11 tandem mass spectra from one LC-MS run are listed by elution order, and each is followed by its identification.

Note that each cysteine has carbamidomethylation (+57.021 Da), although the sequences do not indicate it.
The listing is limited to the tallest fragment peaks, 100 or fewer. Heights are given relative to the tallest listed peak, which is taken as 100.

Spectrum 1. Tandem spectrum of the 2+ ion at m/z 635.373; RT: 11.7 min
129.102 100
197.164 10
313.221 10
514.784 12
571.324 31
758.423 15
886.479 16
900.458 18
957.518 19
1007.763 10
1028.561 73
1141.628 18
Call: KLAAQNNGIGRK [90%]
Backbone bonds with an ion: 5 of 11
Annotated peaks: {"129.102": "y1-H2O", "313.221": "b3", "514.784": "y10 2+", "571.324": "y11 2+", "758.423": "y7", "886.479": "y8", "957.518": "y9", "1028.561": "y10", "1141.628": "y11"}

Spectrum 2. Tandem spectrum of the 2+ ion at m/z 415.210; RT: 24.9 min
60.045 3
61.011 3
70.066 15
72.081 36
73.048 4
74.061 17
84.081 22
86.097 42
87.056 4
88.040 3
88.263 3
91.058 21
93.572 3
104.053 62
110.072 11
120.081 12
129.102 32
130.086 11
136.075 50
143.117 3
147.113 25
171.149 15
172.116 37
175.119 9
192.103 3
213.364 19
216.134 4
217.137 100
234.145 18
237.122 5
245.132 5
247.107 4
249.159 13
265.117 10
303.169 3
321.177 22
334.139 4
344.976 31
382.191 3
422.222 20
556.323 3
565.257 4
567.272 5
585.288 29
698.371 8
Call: MLYTSSK [99%]
Backbone bonds with an ion: 6 of 6
Annotated peaks: {"60.045": "imm S", "74.061": "imm T", "84.081": "imm K-NH3", "86.097": "imm L/I", "104.053": "imm M", "129.102": "y1-H2O", "130.086": "y1-NH3", "136.075": "imm Y", "147.113": "y1", "216.134": "y2-H2O", "217.137": "a2", "234.145": "y2", "237.122": "int. YT-CO", "245.132": "b2", "247.107": "int. YT-H2O", "265.117": "int. YT", "303.169": "y3-H2O", "321.177": "y3", "422.222": "y4", "567.272": "y5-H2O", "585.288": "y5", "698.371": "y6"}

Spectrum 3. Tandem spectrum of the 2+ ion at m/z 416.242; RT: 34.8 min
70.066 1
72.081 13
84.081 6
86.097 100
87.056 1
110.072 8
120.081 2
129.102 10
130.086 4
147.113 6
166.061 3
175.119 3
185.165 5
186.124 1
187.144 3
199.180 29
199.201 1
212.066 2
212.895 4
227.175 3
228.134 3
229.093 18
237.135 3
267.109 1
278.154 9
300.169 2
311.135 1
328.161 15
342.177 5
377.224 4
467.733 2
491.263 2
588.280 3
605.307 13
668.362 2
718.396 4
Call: LINNVMK [99%]
Backbone bonds with an ion: 6 of 6
Annotated peaks: {"72.081": "imm V", "84.081": "imm K-NH3", "86.097": "imm L/I", "87.056": "imm N", "129.102": "y1-H2O", "130.086": "y1-NH3", "147.113": "y1", "199.180": "a2", "227.175": "b2", "228.134": "int. IN", "229.093": "int. NN", "278.154": "y2", "328.161": "int. NNV", "342.177": "int. INN", "377.224": "y3", "491.263": "y4", "588.280": "y5-NH3", "605.307": "y5", "718.396": "y6"}

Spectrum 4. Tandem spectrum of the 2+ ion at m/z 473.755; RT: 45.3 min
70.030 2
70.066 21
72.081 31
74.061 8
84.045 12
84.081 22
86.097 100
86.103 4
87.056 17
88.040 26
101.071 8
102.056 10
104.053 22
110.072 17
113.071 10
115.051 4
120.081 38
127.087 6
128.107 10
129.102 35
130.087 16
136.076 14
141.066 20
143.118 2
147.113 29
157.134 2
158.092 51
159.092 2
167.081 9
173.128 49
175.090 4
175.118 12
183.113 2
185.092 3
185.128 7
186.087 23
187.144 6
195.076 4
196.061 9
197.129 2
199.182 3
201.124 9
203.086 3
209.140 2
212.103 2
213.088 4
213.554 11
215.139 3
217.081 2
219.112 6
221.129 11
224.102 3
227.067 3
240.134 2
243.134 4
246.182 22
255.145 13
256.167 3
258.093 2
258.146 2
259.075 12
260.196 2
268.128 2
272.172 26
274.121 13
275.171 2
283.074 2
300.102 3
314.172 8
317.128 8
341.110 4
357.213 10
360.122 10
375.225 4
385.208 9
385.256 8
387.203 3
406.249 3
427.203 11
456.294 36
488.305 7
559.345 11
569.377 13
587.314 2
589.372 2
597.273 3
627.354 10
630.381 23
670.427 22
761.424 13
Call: NAMAALEVK [99%]
Backbone bonds with an ion: 7 of 8
Annotated peaks: {"72.081": "imm V", "84.045": "imm E-H2O", "84.081": "imm K-NH3", "86.097": "imm L/I", "87.056": "a1", "102.056": "imm E", "104.053": "imm M", "129.102": "y1-H2O", "130.087": "y1-NH3", "147.113": "y1", "158.092": "a2", "186.087": "b2", "246.182": "y2", "256.167": "int. AAL", "274.121": "int. AMA", "300.102": "b3-NH3", "314.172": "int. ALE", "317.128": "b3", "357.213": "y3-H2O", "375.225": "y3", "385.208": "int. AALE", "387.203": "int. MAAL", "488.305": "y4", "559.345": "y5", "630.381": "y6", "761.424": "y7"}
Further peaks fit a co-eluting peptide: EM[Oxidation]TIAIPR, 2+, precursor 473.76. Ions: y1 175.118, y2 272.172, y3 385.256, y4 456.294, y5 569.377, y6 670.427

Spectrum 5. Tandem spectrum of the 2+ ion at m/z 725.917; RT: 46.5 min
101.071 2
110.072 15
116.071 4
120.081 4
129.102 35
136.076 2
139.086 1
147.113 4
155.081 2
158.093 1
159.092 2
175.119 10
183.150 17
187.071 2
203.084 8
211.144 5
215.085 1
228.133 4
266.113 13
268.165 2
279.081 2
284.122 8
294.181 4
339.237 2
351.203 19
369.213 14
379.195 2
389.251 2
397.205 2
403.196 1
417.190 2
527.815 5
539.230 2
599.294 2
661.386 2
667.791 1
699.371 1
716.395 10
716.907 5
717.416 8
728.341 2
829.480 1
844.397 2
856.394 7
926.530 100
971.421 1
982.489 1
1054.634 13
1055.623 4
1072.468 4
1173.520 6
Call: EGPIKPLPTEITR [99%]
Backbone bonds with an ion: 9 of 12
Annotated peaks: {"155.081": "int. GP", "158.093": "y1-NH3", "175.119": "y1", "183.150": "int. PI-CO", "187.071": "b2", "211.144": "int. PI", "266.113": "b3-H2O", "268.165": "int. GPI", "284.122": "b3", "339.237": "int. PIK", "369.213": "a4", "379.195": "b4-H2O", "389.251": "y3", "397.205": "b4", "527.815": "y9 2+", "661.386": "y12 2+", "699.371": "y6-NH3", "716.395": "y6", "716.907": "parent-H2O 2+", "829.480": "y7", "926.530": "y8", "1054.634": "y9"}

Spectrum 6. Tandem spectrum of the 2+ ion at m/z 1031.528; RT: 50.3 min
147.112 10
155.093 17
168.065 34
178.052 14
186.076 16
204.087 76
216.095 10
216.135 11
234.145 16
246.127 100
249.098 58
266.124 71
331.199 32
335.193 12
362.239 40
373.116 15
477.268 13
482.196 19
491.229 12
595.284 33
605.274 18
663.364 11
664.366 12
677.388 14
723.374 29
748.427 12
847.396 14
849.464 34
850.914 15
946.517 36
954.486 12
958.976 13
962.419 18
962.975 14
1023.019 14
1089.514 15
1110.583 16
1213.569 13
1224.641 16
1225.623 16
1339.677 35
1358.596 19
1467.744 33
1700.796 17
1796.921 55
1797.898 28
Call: HQSELKDIFDTASIDKSK [99%]
Backbone bonds with an ion: 12 of 17
Annotated peaks: {"147.112": "y1", "216.095": "int. QS", "216.135": "y2-H2O", "234.145": "y2", "249.098": "b2-NH3", "266.124": "b2", "362.239": "y3", "477.268": "y4", "482.196": "b4", "595.284": "b5", "677.388": "y6", "723.374": "b6", "748.427": "y7", "849.464": "y8", "850.914": "b15 2+", "954.486": "y17-NH3 2+", "1023.019": "parent-NH3 2+", "1213.569": "b10", "1224.641": "y11", "1339.677": "y12", "1467.744": "y13", "1700.796": "b15", "1796.921": "y16"}

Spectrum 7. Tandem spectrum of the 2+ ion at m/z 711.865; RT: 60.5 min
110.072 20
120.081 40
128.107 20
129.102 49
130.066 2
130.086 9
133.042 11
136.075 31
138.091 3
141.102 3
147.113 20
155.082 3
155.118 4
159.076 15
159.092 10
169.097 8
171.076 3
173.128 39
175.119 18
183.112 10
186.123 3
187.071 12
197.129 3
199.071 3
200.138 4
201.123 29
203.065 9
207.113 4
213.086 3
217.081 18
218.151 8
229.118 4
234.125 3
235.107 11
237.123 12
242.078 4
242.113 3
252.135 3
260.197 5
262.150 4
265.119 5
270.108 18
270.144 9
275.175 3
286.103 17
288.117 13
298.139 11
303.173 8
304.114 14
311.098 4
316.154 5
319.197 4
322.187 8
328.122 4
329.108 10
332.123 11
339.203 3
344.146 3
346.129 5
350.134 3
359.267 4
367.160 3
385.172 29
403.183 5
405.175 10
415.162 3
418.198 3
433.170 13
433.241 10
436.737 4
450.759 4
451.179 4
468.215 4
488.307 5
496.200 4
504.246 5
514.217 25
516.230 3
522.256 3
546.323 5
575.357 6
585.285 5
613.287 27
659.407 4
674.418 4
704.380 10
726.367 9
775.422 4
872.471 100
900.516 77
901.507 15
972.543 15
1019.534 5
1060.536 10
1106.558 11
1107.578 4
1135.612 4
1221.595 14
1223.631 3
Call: DATYANQLLNTAK [99%]
Backbone bonds with an ion: 10 of 12
Annotated peaks: {"129.102": "y1-H2O", "130.086": "y1-NH3", "136.075": "imm Y", "147.113": "y1", "159.076": "a2", "187.071": "b2", "200.138": "y2-H2O", "201.123": "y2-NH3", "218.151": "y2", "270.108": "b3-H2O", "288.117": "b3", "319.197": "y3", "433.170": "b4-H2O", "433.241": "y4", "451.179": "b4", "546.323": "y5", "659.407": "y6", "901.507": "y8", "972.543": "y9", "1135.612": "y10"}

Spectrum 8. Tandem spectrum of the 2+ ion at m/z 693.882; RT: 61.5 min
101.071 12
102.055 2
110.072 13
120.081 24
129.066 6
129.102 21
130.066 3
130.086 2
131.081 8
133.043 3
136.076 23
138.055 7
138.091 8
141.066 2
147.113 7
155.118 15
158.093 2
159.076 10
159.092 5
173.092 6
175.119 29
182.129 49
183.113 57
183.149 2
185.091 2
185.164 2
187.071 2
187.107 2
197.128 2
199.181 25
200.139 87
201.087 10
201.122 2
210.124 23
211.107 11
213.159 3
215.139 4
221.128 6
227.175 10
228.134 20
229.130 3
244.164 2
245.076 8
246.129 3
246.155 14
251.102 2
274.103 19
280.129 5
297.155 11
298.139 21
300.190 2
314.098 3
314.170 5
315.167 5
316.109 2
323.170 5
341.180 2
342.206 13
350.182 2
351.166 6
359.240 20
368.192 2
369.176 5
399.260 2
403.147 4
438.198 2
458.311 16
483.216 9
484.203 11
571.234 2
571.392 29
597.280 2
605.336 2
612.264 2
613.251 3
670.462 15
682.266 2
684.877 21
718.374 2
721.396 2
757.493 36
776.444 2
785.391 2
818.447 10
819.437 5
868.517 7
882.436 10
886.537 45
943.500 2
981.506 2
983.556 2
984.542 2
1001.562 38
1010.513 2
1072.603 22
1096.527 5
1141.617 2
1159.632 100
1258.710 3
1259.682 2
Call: QVSADESVLVIAR [99%]
Backbone bonds with an ion: 12 of 12
Annotated peaks: {"101.071": "a1", "102.055": "imm E", "131.081": "int. SA-CO", "141.066": "int. SA-H2O", "158.093": "y1-NH3", "159.076": "int. SA", "175.119": "y1", "185.164": "int. VL-CO", "187.071": "int. AD", "187.107": "int. VS", "200.139": "a2", "210.124": "b2-H2O", "211.107": "b2-NH3", "213.159": "int. VL", "228.134": "b2", "229.130": "y2-NH3", "245.076": "int. DE", "246.155": "y2", "274.103": "int. SAD", "297.155": "b3-H2O", "298.139": "b3-NH3", "300.190": "int. SVL", "315.167": "b3", "359.240": "y3", "368.192": "b4-H2O", "369.176": "b4-NH3", "399.260": "int. SVLV", "403.147": "int. SADE", "458.311": "y4", "483.216": "b5-H2O", "484.203": "b5-NH3", "571.392": "y5", "612.264": "b6-H2O", "613.251": "b6-NH3", "670.462": "y6", "684.877": "parent-H2O 2+", "757.493": "y7", "868.517": "y8-H2O", "886.537": "y8", "983.556": "y9-H2O", "984.542": "y9-NH3", "1001.562": "y9", "1010.513": "b10-H2O", "1072.603": "y10", "1141.617": "b11", "1159.632": "y11", "1258.710": "y12"}

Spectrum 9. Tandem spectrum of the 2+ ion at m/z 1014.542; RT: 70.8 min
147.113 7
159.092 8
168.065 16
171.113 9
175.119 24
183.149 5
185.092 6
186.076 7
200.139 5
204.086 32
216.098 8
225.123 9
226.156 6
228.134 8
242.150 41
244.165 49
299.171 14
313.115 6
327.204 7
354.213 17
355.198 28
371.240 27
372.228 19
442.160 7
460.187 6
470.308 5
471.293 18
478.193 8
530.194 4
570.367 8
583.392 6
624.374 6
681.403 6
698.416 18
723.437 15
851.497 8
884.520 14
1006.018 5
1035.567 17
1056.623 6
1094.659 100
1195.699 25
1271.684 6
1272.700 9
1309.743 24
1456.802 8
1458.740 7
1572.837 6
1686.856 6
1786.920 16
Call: LQGGTDFNTPLSVQVVQPK [99%]
Backbone bonds with an ion: 13 of 18
Annotated peaks: {"147.113": "y1", "200.139": "int. VQ-CO", "216.098": "int. NT", "225.123": "b2-NH3", "226.156": "y2-H2O", "228.134": "int. VQ", "242.150": "b2", "244.165": "y2", "299.171": "b3", "327.204": "int. VQV", "354.213": "y3-H2O", "355.198": "y3-NH3", "372.228": "y3", "471.293": "y4", "478.193": "int. TDFN", "570.367": "y5", "624.374": "int. PLSVQV", "681.403": "y6-NH3", "698.416": "y6", "884.520": "y8", "1006.018": "parent-NH3 2+", "1094.659": "y10", "1195.699": "y11", "1309.743": "y12", "1456.802": "y13", "1458.740": "b14", "1786.920": "y17"}

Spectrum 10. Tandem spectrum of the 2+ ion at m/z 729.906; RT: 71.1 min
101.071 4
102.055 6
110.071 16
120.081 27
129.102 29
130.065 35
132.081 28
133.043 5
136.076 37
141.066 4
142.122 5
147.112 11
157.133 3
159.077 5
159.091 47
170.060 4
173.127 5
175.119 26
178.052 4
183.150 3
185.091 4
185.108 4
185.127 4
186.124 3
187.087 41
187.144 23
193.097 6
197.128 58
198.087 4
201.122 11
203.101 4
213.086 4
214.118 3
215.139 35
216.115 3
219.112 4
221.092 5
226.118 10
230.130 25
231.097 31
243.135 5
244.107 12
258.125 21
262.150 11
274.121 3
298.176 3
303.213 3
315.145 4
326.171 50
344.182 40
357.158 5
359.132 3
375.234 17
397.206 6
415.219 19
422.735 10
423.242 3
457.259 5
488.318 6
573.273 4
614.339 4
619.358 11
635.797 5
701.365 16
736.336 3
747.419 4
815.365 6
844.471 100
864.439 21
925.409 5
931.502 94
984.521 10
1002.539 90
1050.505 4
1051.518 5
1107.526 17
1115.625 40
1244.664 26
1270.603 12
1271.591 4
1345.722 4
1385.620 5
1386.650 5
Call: ITELASPQMILSR [99%]
Backbone bonds with an ion: 12 of 12
Annotated peaks: {"101.071": "imm Q", "102.055": "imm E", "141.066": "int. AS-H2O", "157.133": "int. LA-CO", "159.077": "int. AS", "173.127": "int. LS-CO", "175.119": "y1", "185.091": "int. SP", "185.127": "int. LA", "187.144": "a2", "197.128": "b2-H2O", "201.122": "int. LS", "203.101": "int. TE-CO", "213.086": "int. TE-H2O", "215.139": "b2", "226.118": "int. PQ", "231.097": "int. TE", "243.135": "int. EL", "262.150": "y2", "326.171": "b3-H2O", "344.182": "b3", "357.158": "int. PQM", "375.234": "y3", "415.219": "int. TELA", "422.735": "y7 2+", "488.318": "y4", "619.358": "y5", "747.419": "y6", "844.471": "y7", "931.502": "y8", "984.521": "y9-H2O", "1002.539": "y9", "1115.625": "y10", "1244.664": "y11", "1345.722": "y12"}

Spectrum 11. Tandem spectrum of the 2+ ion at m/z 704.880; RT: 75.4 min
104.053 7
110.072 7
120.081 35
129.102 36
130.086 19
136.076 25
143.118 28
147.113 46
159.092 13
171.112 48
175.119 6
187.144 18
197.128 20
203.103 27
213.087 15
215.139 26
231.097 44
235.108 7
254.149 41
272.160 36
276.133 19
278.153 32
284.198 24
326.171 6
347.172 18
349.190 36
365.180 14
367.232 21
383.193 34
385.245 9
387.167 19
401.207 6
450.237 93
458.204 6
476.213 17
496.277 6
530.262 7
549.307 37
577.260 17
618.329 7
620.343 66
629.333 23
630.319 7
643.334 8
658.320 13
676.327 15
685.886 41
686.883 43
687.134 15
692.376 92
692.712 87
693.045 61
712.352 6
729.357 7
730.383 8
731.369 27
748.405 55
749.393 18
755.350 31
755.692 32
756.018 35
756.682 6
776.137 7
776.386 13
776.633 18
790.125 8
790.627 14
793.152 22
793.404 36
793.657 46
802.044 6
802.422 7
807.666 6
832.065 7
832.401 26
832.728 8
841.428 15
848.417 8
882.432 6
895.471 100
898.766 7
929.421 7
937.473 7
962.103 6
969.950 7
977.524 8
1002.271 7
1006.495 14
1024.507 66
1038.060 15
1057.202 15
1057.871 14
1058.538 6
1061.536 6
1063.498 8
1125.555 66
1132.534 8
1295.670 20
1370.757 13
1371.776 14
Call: LGLTEFQAVTAMK [99%]
Backbone bonds with an ion: 12 of 12
Annotated peaks: {"104.053": "imm M", "120.081": "imm F", "129.102": "y1-H2O", "130.086": "y1-NH3", "143.118": "a2", "147.113": "y1", "171.112": "b2", "254.149": "int. GLT-H2O", "272.160": "int. GLT", "278.153": "y2", "284.198": "b3", "347.172": "int. FQA", "349.190": "y3", "367.232": "b4-H2O", "385.245": "b4", "450.237": "y4", "476.213": "int. EFQA", "496.277": "b5-H2O", "549.307": "y5", "620.343": "y6", "730.383": "y7-H2O", "731.369": "y7-NH3", "748.405": "y7", "895.471": "y8", "1006.495": "y9-H2O", "1024.507": "y9", "1125.555": "y10", "1295.670": "y12"}

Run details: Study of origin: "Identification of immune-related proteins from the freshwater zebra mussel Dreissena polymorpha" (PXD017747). Sample source (organism): Dreissena polymorpha. Protease: trypsin. MS instrument: Q Exactive HF.